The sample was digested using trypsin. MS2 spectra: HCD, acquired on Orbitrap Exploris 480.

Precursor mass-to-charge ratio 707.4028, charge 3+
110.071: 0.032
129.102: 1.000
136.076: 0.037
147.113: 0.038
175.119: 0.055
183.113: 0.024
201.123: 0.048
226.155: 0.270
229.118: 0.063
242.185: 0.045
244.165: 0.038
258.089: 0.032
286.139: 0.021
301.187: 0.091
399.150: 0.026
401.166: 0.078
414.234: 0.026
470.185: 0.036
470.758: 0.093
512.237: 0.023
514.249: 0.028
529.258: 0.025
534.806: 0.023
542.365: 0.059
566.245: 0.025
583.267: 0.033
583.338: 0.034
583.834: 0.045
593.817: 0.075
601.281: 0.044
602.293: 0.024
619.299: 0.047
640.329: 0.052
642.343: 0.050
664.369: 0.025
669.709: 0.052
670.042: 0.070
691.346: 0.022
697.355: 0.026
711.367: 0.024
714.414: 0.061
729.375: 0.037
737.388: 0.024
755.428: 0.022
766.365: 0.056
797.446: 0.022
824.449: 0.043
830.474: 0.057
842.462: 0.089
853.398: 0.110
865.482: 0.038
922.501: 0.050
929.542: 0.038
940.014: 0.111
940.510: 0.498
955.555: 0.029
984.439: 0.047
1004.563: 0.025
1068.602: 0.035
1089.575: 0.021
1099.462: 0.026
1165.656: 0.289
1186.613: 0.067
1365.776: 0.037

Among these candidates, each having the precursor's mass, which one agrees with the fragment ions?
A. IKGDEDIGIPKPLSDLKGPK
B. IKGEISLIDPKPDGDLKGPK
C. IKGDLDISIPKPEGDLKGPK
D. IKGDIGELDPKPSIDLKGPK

Answer: C
Matched b and y ions stand at 8 for A, 7 for B, 19 for C and 9 for D.

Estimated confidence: high, 99%
Matched peaks:
- 129.102: y1-H2O
- 147.113: y1
- 226.155: y2-H2O
- 242.185: b2
- 244.165: y2
- 286.139: int GDL
- 301.187: y3
- 399.150: int PEGD
- 401.166: int GDLD
- 414.234: b4
- 470.758: y9++
- 512.237: int PEGDL
- 534.806: y10++
- 542.365: y5
- 583.338: y11++
- 583.834: y11++ M+1
- 640.329: int PEGDLK
- 642.343: b6
- 669.709: y19+++
- 670.042: y19+++ M+1
- 714.414: y7
- 755.428: b7
- 797.446: y15++
- 824.449: b8-H2O
- 842.462: b8
- 922.501: y9-H2O
- 940.014: y18++
- 940.510: y9
- 1068.602: y10
- 1165.656: y11
- 1365.776: y13